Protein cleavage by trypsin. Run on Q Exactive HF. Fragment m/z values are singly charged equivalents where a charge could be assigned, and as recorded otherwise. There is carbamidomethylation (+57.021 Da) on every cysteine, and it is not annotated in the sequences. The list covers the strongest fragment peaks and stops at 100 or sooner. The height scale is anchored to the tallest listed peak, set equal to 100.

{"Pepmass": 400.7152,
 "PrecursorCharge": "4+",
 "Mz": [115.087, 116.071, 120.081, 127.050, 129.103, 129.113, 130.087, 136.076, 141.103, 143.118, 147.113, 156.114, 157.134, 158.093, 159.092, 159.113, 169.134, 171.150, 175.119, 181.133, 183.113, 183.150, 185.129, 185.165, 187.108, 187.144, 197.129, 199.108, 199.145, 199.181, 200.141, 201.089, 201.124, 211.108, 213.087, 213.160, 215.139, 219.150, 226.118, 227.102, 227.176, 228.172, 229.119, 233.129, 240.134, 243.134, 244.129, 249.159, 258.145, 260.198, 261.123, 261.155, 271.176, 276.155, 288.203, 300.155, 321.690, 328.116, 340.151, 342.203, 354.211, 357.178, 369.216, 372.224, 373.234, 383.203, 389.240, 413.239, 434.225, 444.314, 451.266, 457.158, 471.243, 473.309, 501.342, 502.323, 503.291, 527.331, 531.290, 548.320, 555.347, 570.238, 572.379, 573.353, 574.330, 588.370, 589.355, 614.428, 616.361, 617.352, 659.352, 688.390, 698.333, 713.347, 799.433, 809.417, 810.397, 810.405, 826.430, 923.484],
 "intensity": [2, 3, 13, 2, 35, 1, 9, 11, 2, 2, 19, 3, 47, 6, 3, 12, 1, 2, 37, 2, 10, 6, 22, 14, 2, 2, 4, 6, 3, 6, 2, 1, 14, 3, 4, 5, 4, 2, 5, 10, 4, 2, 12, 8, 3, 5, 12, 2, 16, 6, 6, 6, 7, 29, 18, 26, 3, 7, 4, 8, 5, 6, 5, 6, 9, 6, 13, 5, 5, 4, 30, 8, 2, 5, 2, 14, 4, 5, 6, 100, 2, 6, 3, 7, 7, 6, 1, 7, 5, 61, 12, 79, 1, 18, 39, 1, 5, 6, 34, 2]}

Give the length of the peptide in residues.
A total of 13 residues.

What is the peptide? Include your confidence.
{"KKPDDELPEPYLR": "98%"}

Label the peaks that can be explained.
y4 (548.320), y1 (175.119), b2 2+ (129.103), b7 (826.430), y3 (451.266), b6 (713.347), y2 (288.203), y5-H2O (659.352), Imm-Y (136.076), internal PDDE (457.158), y2-NH3 (271.176), internal PDD (328.116), y1-NH3 (158.093), y4-NH3 (531.290), internal PDDEL (570.238), b6 2+ (357.178), b8 (923.484), Imm-R (129.113)

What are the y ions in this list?
y1, y2, y3 and y4.

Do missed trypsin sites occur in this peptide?
Yes, 1; the enzyme did not cut after K1.